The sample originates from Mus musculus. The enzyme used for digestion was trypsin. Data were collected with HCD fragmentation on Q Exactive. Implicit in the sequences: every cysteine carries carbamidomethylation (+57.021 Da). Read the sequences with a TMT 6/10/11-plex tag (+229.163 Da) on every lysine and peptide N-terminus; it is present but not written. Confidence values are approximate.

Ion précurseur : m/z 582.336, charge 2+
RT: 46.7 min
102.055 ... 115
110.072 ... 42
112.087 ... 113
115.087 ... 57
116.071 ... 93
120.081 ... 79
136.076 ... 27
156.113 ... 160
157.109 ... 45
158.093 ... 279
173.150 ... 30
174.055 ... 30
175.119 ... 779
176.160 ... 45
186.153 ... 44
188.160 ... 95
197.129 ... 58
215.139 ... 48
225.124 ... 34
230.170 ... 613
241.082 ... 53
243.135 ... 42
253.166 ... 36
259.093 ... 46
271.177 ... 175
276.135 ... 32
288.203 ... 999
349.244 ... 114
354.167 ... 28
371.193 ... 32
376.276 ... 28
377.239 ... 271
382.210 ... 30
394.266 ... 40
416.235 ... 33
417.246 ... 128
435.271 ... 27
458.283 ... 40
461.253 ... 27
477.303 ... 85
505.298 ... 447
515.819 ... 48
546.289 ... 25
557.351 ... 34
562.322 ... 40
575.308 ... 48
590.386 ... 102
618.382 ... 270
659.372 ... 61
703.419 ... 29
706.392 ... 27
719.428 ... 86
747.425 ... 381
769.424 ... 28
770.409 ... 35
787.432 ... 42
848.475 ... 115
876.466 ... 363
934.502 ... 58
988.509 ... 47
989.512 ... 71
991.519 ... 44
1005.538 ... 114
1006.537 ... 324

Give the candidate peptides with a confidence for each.
FQLEELR (secure)

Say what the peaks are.
102.055 E immonium | 112.087 R-NH3 immonium | 120.081 F immonium | 157.109 y1-H2O | 158.093 y1-NH3 | 175.119 y1 | 215.139 LE-CO internal | 225.124 LE-H2O internal | 230.170 whole tag | 241.082 EE-H2O internal | 243.135 LE internal | 259.093 EE internal | 271.177 y2-NH3 | 288.203 y2 | 349.244 a1 | 371.193 QLE internal | 377.239 b1 | 417.246 y3 | 477.303 a2 | 505.298 b2 | 546.289 y4 | 590.386 a3 | 618.382 b3 | 659.372 y5 | 719.428 a4 | 747.425 b4 | 769.424 y6-H2O | 770.409 y6-NH3 | 787.432 y6 | 848.475 a5 | 876.466 b5

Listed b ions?
b1, b2, b3, b4 and b5.

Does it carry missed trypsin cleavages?
None were missed.

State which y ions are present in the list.
y1, y2, y3, y4, y5 and y6.